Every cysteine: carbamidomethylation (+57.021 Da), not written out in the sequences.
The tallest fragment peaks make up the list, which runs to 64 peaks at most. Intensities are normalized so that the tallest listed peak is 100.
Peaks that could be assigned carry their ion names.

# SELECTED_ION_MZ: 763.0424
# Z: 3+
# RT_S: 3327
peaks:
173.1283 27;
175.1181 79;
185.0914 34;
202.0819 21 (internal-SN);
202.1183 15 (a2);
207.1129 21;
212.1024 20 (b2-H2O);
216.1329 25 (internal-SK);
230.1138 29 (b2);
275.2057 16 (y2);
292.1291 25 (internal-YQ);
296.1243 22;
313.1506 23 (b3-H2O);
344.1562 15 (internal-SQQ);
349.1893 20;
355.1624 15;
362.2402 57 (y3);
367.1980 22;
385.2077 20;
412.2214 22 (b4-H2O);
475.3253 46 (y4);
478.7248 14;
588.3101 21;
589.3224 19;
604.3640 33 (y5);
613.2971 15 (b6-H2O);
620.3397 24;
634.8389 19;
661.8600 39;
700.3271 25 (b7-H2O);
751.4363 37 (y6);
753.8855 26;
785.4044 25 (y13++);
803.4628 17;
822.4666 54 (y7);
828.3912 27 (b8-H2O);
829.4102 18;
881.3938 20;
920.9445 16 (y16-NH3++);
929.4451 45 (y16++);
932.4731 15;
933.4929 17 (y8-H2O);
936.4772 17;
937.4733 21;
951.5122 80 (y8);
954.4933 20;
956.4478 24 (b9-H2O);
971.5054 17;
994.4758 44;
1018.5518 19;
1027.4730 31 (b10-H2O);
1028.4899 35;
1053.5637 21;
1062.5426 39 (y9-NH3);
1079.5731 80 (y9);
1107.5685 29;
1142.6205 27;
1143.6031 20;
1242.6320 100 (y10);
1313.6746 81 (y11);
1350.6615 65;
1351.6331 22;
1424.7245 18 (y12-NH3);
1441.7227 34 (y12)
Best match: QTTVSNSQQAYQEAFEISKK [firm, 99%]
Modifications: none
Theoretical neutral mass: 2286.1128 Da
Precursor error: -3.2 ppm
Backbone bonds with an ion: 14 of 19
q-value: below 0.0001
Protein match: 14-3-3 protein beta/alpha (YWHAB, P31946)
Position in protein: 141-160
Taxon: Homo sapiens
Precursor neutral mass: 2286.105 Da

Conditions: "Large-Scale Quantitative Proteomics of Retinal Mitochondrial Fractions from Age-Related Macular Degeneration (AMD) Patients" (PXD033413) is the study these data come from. Source species: Homo sapiens. Label-free quantitative proteomics of organelle (mitochondria)-enriched fractions of retinal pigment epithelium from human donor eyes, comparing donors without AMD (Minnesota Grading System stage 1) with donors with early AMD (stage 2). The aim is to find dysregulation of the RPE mitochondrial proteome during the transition from healthy aging to early AMD. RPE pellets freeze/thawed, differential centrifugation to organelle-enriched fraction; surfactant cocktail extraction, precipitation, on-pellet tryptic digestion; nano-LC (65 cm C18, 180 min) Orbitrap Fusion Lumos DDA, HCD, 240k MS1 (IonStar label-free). Sample conditions: material: retinal pigment epithelium, organelle-enriched fraction; clinical group: early AMD (Minnesota Grading System stage 2). For digestion, trypsin was used. The data come from Orbitrap Fusion Lumos.